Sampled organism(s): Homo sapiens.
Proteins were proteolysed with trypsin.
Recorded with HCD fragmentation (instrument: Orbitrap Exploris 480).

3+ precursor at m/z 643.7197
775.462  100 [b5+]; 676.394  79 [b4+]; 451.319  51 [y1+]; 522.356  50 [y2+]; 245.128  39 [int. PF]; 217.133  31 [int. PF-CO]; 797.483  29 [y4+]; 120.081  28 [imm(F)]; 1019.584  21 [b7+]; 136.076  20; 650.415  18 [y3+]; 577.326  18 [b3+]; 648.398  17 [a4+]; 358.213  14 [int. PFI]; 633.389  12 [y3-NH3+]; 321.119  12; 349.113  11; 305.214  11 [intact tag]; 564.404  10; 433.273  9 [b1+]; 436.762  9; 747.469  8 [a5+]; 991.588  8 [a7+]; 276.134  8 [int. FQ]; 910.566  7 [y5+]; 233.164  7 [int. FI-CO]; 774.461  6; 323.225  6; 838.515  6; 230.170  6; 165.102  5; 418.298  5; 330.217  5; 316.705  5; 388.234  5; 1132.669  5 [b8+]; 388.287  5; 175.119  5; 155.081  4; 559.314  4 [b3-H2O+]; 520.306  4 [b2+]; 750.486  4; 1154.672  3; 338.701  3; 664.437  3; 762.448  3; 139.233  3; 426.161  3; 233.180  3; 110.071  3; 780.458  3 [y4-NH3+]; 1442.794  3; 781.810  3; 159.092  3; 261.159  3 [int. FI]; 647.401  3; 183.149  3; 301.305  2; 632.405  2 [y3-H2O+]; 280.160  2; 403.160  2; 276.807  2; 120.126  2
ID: [TMTpro]-QSGVVPFIFQAK[TMTpro]
Chance of being right: 0.99
Alternative assignments: none in contention
Protein's organism: Homo sapiens
Observed mass: 1928.137 Da
Order taken from the database: P6-F7